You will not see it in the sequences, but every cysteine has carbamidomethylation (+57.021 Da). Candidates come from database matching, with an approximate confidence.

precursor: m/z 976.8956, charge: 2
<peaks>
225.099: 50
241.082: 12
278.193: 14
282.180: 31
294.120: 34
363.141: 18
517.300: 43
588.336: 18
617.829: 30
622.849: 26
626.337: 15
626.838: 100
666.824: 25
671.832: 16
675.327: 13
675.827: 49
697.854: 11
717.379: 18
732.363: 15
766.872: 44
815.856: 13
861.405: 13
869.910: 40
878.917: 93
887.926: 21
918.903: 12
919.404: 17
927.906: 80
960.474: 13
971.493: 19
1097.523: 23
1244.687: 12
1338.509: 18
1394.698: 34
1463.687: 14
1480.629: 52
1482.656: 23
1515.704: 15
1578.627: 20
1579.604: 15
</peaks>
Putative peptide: SHS[Phospho]S[Phospho]PSLHQDEAPTTAK 98%
Elemental formula: C74H119N23O35P2
Precursor mass error: +2.7 ppm
Cleavages seen: 7 of 16
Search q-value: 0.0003
Neutral mass: 1951.777 Da
Peaks accounted for: 517.300 [y5] | 588.336 [y6] | 717.379 [y7] | 960.474 [y9] | 1097.523 [y10] | 1394.698 [y13] | 697.854 [y13^2+] | 225.099 [b2] | 732.363 [y14-98^2+] | 815.856 [y15-98^2+] | 294.120 [b3-98] | 1338.509 [b12-98] | 927.906 [p-98^2+]

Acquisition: The sample derives from Homo sapiens. Recorded for this sample: strain: Jurkat (CD22BBz CAR clone) co-incubated with NALM6; material: cells; time: 15 min co-incubation; extract: phosphopeptides (TiO2 and Fe-NTA enrichment); fraction: high pH fraction 11. Protease for the digest: trypsin. The measurements used Q Exactive HF-X as the mass spectrometer and HCD for fragmentation.